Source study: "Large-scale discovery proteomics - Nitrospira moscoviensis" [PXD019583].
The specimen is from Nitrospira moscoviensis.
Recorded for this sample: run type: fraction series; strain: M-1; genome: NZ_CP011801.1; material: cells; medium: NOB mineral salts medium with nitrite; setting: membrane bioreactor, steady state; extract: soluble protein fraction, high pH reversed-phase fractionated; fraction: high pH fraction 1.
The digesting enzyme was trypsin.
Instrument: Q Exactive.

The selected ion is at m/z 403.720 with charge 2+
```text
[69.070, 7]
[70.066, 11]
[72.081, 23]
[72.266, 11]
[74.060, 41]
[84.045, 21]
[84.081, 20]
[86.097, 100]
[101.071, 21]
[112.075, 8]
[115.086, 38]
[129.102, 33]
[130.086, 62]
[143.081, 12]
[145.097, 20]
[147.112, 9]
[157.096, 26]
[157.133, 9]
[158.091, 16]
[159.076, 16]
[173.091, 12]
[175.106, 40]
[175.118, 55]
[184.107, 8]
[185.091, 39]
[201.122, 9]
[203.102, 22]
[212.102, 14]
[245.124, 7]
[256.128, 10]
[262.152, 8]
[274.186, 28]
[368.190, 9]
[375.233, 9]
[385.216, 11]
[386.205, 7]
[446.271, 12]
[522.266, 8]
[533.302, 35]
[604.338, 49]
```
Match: TTASAISR, firm, 99%
Formula: C32H59N11O13
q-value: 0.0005
Taxon: Nitrospira moscoviensis
Observed mass: 805.425 Da
Peak assignments: 74.060 -> a1, 86.097 -> immonium L/I, 145.097 -> TA-CO internal, 158.091 -> y1-NH3, 159.076 -> AS internal, 173.091 -> TA internal, 175.106 -> a2, 175.118 -> y1, 185.091 -> b2-H2O, 201.122 -> IS internal, 203.102 -> b2, 245.124 -> y2-NH3, 256.128 -> b3-H2O, 262.152 -> y2, 375.233 -> y3, 446.271 -> y4, 533.302 -> y5, 604.338 -> y6